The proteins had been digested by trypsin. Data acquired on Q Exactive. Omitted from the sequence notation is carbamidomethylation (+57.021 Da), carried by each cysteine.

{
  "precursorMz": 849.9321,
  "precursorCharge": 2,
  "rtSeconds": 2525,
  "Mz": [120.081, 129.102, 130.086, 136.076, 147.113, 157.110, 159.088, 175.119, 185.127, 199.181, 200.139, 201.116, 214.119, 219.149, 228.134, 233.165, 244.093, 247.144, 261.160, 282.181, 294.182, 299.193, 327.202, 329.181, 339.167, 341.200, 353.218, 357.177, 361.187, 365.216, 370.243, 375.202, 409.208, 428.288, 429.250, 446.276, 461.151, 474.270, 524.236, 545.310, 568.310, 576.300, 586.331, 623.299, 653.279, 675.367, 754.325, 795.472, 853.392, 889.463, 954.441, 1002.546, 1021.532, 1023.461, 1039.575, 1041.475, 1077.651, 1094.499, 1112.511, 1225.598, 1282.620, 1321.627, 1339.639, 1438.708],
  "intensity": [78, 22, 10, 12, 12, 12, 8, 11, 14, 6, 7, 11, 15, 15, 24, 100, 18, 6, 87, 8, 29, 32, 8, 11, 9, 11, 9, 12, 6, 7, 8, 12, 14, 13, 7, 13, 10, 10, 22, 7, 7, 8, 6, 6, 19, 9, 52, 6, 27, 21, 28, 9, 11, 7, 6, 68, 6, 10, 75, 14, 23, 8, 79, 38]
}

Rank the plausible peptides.
IFVGGLASTVTEDDFK (confidence 99%)

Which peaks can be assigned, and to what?
120.08 imm(F), 129.10 y1-H2O, 130.09 y1-NH3, 147.11 y1, 185.13 int(LA), 214.12 int(VGG), 219.15 int(FV-CO), 228.13 int(GGL), 233.17 a2, 247.14 int(FV), 261.16 b2, 294.18 y2, 327.20 int(VGGL), 329.18 int(GLAS), 361.19 int(FVGG), 409.21 y3, 446.28 a5, 461.15 int(TEDD), 474.27 b5, 524.24 y4, 653.28 y5, 754.33 y6, 853.39 y7, 954.44 y8, 1023.46 y9-H2O, 1041.48 y9, 1094.50 y10-H2O, 1112.51 y10, 1225.60 y11, 1282.62 y12, 1321.63 y13-H2O, 1339.64 y13, 1438.71 y14

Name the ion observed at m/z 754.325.
The peak at m/z 754.325 comes from y6, that is, the last 6 residues (TEDDFK), charge 1+.

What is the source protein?
RRM domain-containing protein (LOC112275467, A0A2K1L0T0, Physcomitrium patens), residues 110 to 125; number of other genes with the same peptide: 9.

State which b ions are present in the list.
b2 and b5.